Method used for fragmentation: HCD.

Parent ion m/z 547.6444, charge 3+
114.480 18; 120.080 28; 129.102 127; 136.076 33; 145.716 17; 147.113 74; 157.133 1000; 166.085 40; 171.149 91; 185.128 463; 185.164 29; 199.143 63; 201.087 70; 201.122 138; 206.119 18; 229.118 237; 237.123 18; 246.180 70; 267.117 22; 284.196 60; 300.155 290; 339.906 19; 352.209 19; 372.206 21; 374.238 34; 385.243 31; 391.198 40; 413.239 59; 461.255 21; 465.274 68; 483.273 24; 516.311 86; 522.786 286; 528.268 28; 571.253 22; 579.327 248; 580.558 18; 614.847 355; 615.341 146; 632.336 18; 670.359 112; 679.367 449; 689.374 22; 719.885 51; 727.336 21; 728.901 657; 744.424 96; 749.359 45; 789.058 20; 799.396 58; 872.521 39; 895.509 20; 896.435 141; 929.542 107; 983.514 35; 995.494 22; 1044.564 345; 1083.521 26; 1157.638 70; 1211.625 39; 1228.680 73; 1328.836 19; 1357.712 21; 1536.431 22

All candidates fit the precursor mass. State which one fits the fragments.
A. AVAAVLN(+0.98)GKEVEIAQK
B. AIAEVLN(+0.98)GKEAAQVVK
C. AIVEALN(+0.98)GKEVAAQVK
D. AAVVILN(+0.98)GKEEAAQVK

C: AIVEALN(+0.98)GKEVAAQVK. The matched b and y ions number 3 for A, 12 for B, 20 for C and 4 for D.

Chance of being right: 0.99
Fragment matches: 129.102 -> y1-H2O; 147.113 -> y1; 157.133 -> a2; 185.128 -> b2; 201.087 -> internal-EA; 201.122 -> internal-VE-CO; 229.118 -> internal-VE; 246.180 -> y2; 284.196 -> b3; 300.155 -> internal-VEA; 374.238 -> y3; 385.243 -> a4; 413.239 -> b4; 465.274 -> y9^2; 516.311 -> y5; 522.786 -> y10^2; 579.327 -> y11^2; 614.847 -> y12^2; 670.359 -> y13-H2O^2; 679.367 -> y13^2; 689.374 -> b14-H2O^2; 728.901 -> y14^2; 744.424 -> y7; 872.521 -> y8; 929.542 -> y9; 1044.564 -> y10; 1157.638 -> y11; 1228.680 -> y12; 1357.712 -> y13